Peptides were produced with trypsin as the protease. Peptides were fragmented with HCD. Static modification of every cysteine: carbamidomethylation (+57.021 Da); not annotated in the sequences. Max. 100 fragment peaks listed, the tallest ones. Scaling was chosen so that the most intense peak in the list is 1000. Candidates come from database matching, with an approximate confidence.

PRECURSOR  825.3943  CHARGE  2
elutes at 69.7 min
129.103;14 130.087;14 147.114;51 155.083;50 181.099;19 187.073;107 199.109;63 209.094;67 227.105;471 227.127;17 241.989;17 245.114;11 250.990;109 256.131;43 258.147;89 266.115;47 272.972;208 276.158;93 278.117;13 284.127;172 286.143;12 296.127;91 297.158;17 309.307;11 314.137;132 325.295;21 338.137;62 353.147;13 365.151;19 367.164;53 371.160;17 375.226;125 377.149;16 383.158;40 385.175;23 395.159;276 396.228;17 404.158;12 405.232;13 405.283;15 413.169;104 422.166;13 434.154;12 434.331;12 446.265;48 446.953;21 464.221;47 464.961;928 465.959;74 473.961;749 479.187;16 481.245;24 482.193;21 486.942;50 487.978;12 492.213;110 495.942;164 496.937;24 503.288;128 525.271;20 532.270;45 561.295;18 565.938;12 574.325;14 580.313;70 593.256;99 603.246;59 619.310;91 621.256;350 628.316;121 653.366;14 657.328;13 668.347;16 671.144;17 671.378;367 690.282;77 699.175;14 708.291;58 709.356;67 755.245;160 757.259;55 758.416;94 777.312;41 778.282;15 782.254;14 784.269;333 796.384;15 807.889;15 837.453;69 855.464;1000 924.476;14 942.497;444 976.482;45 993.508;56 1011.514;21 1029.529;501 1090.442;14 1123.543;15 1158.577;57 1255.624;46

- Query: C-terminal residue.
  The residue is lysine (K).

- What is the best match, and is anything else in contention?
  (pyro)-QPEGPESSPSPAGAVEK
P(correct): 0.99

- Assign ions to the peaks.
  129.103: y1-H2O; 130.087: y1-NH3; 147.114: y1; 155.083: internal GP; 181.099: a2; 187.073: internal EG; 199.109: internal PE-CO; 209.094: b2; 227.105: internal PE; 256.131: internal SPA; 258.147: y2-H2O; 266.115: internal PEG-H2O; 276.158: y2; 284.127: internal PEG; 296.127: internal PES-H2O; 297.158: internal PAGA; 314.137: internal PES; 338.137: b3; 367.164: a4; 371.160: internal GPES; 375.226: y3; 377.149: b4-H2O; 395.159: b4; 396.228: internal PAGAV; 413.169: internal EGPE; 446.265: y4; 464.221: a5; 481.245: internal PSPAGA; 492.213: b5; 503.288: y5; 525.271: internal PAGAVE; 574.325: y6; 603.246: b6-H2O; 619.310: y13-H2O++; 621.256: b6; 628.316: y13++; 653.366: y7-H2O; 671.378: y7; 690.282: b7-H2O; 708.291: b7; 758.416: y8; 777.312: b8-H2O; 837.453: y9-H2O; 855.464: y9; 942.497: y10; 1011.514: y11-H2O; 1029.529: y11; 1158.577: y12; 1255.624: y13

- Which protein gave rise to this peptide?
  Killer cell lectin-like receptor subfamily G member 2 (KLRG2, A4D1S0), residues 40 to 56.

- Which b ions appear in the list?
  b2, b3, b4, b5, b6 and b7.

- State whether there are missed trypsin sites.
  No.

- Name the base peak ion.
  The signal at m/z 855.464 corresponds to y9, namely the last 9 residues (PSPAGAVEK), charge 1+.